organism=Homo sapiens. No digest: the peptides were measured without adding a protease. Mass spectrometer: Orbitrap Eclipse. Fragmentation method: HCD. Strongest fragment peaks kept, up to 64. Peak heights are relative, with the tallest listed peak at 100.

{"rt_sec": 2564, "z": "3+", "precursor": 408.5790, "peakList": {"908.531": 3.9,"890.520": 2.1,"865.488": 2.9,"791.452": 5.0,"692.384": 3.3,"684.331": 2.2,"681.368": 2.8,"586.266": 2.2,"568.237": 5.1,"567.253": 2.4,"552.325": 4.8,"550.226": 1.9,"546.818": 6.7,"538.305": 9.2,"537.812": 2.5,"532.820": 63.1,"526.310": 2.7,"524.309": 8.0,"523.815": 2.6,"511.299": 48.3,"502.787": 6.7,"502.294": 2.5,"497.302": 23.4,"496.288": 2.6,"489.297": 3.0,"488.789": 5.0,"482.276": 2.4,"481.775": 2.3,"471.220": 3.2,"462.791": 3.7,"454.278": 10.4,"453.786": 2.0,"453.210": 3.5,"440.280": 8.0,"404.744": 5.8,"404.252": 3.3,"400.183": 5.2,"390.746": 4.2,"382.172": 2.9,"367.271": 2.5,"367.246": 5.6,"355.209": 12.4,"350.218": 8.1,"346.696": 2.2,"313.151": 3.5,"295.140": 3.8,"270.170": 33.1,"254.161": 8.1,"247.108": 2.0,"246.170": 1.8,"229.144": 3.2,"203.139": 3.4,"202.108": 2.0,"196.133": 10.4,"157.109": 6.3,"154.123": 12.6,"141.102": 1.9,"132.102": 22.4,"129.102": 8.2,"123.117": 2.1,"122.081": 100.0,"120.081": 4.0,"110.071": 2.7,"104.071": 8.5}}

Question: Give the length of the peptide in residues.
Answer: Number of residues: 11.

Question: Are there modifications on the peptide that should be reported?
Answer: No, there is none to report.

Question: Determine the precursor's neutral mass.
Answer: The neutral mass is 1222.715 Da, from (m/z − 1.00728) × 3.

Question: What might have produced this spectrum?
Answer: RPIEGRVVNAL (0.99)

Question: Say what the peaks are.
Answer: y1 = 132.102 | y2 = 203.139 | b2 = 254.161 | b3 = 367.246 | b4 = 496.288 | b6²⁺ = 355.209 | b7²⁺ = 404.744 | b8²⁺ = 454.278 | b9²⁺ = 511.299 | b10²⁺ = 546.818 | b3-NH3 = 350.218 | b6-NH3 = 692.384 | b6-NH3²⁺ = 346.696 | b7-NH3 = 791.452 | b8-NH3 = 890.520 | b9-H2O²⁺ = 502.294 | b9-NH3²⁺ = 502.787 | b10-H2O²⁺ = 537.812 | b10-NH3²⁺ = 538.305

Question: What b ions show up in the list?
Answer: b2, b3, b4, b6, b7, b8, b9 and b10.

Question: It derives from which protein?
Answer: LIM and senescent cell antigen-like-containing domain protein 2 (LIMS2, Q7Z4I7), residues 203 to 213.